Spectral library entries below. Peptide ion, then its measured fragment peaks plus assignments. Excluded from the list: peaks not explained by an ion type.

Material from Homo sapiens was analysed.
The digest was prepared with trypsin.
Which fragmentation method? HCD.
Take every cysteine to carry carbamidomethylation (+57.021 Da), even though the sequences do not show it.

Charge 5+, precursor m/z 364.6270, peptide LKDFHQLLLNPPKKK
110.072/14.73 <immonium H>
120.081/37.04 <immonium F>
129.103/88.38 <y1-H2O>
130.087/14.58 <y1-NH3>
147.113/15.14 <y1>
200.140/4.98 <LN-CO internal>
226.155/25.98 <PK internal>
228.135/30.10 <LN internal>
257.199/12.04 <y2-H2O>
266.125/5.22 <HQ internal>
275.209/13.20 <y2>
299.209/57.91 <y5++>
323.209/13.56 <PPK internal>
339.207/11.66 <b3-H2O>
347.719/24.02 <y6-NH3++>
354.252/5.23 <PKK internal>
356.230/10.05 <y6++>
385.205/64.11 <b6++>
400.162/12.60 <DFH internal>
403.305/5.55 <y3>
412.772/20.50 <y7++>
441.747/48.44 <b7++>
451.305/17.88 <PPKK internal>
469.316/21.61 <y8++>
498.283/19.68 <b8++>
500.357/44.73 <y4>
528.218/21.79 <DFHQ internal>
597.410/100.00 <y5>
711.454/11.74 <y6>
752.381/5.11 <b6-NH3>
769.404/29.00 <b6>
882.485/16.41 <b7>
Certainty: 0.99

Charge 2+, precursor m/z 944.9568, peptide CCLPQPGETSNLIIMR
133.043/5.64 <a1>
175.118/4.80 <y1>
198.124/4.88 <PQ-CO internal>
226.118/26.49 <PQ internal>
293.074/4.57 <a2>
306.157/5.26 <y2>
321.068/64.21 <b2>
406.159/4.11 <a3>
419.243/6.44 <y3>
434.151/57.57 <b3>
532.328/4.20 <y4>
615.829/13.34 <y11++>
659.257/8.36 <b5>
728.385/10.32 <y13++>
728.884/11.74 <y13++ 13C>
784.928/6.40 <y14++>
785.431/7.71 <y14++ 13C>
947.530/8.27 <y8>
1133.596/5.14 <y10>
1230.648/100.00 <y11>
1358.709/5.40 <y12>
1455.760/75.54 <y13>
1568.846/5.75 <y14>
Certainty: 0.99

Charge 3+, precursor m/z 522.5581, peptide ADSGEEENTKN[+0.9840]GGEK
102.055/18.62 <immonium E>
117.066/4.37 <SG-CO internal>
129.103/34.55 <y1-H2O>
130.086/15.19 <y1-NH3>
145.061/17.58 <SG internal>
147.113/25.81 <y1>
159.077/58.94 <a2>
187.071/93.12 <b2>
241.082/5.54 <EE-H2O internal>
256.092/4.06 <b3-H2O>
258.146/4.59 <y2-H2O>
259.093/12.28 <EE internal>
274.103/19.19 <b3>
313.114/4.46 <b4-H2O>
390.198/45.53 <y4>
424.709/7.13 <y8++>
480.224/14.00 <y9-H2O++>
487.218/6.77 <y5-H2O>
489.230/13.56 <y9++>
505.227/59.42 <y5>
544.746/17.10 <y10-H2O++>
553.750/31.05 <y10++>
609.270/21.56 <y11-H2O++>
618.274/22.29 <y11++>
633.315/12.17 <y6>
637.781/3.86 <y12-H2O++>
638.276/4.91 <y12-NH3++>
646.784/49.85 <y12++>
681.293/15.69 <y13-H2O++>
681.794/15.95 <y13-H2O++ 13C>
690.300/100.00 <y13++>
734.365/5.83 <y7>
738.814/20.19 <y14-H2O++>
747.809/21.12 <y14++>
831.376/4.91 <y8-NH3>
848.413/14.25 <y8>
977.454/10.34 <y9>
1106.495/7.06 <y10>
Certainty: 0.99

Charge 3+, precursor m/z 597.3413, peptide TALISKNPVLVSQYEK
101.071/17.24 <immonium Q>
102.055/12.21 <immonium E>
129.102/48.43 <y1-H2O>
136.075/15.97 <immonium Y>
145.097/72.41 <a2>
147.113/14.73 <y1>
173.092/82.19 <b2>
185.128/9.30 <AL internal>
199.180/19.88 <LI-CO internal>
216.098/10.11 <SQ internal>
216.133/23.19 <SK internal>
227.175/9.88 <LI internal>
258.145/6.93 <y2-H2O>
286.175/34.21 <b3>
330.176/9.44 <SKN internal>
399.259/6.83 <b4>
404.731/9.74 <b8-NH3++>
413.244/9.51 <b8++>
439.217/14.74 <y3>
443.258/9.95 <ISKN internal>
567.275/8.47 <y4>
654.306/63.44 <y5>
696.376/14.20 <y12++>
728.428/67.38 <b7>
753.373/51.63 <y6>
809.463/15.33 <y14++>
866.458/100.00 <y7>
924.552/8.92 <b9>
965.529/7.10 <y8>
1062.580/36.86 <y9>
Certainty: 0.99